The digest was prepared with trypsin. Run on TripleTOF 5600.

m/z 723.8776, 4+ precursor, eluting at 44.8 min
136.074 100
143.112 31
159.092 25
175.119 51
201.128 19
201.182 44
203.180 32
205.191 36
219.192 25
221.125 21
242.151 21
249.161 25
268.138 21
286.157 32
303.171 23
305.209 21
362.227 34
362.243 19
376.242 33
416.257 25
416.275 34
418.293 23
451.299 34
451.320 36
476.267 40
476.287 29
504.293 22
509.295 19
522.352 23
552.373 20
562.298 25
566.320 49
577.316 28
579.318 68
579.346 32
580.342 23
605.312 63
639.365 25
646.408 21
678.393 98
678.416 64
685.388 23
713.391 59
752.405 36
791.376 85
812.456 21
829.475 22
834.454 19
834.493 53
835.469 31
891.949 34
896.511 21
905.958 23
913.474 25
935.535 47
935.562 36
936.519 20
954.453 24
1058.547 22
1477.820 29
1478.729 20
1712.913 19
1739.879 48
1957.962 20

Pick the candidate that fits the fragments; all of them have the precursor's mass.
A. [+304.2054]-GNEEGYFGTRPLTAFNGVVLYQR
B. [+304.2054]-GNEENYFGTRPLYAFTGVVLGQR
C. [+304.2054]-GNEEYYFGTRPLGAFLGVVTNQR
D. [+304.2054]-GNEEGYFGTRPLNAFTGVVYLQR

Candidate D. Matched b and y ions by option: 10 for A, 4 for B, 3 for C and 16 for D.

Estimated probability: 0.99
What each peak is:
imm Y: 136.07
y5: 678.39
b5: 791.38
y4: 579.32
b3: 605.31
y7: 834.49
y1: 175.12
b13: 1739.88
y8: 935.54
b1: 362.23
y2-NH3: 286.16
y13: 1477.82
y10^2: 577.32
y3: 416.26
y4-NH3: 562.30
b6: 954.45
b14^2: 905.96
internal LQ: 242.15
y16^2: 896.51
b15: 1957.96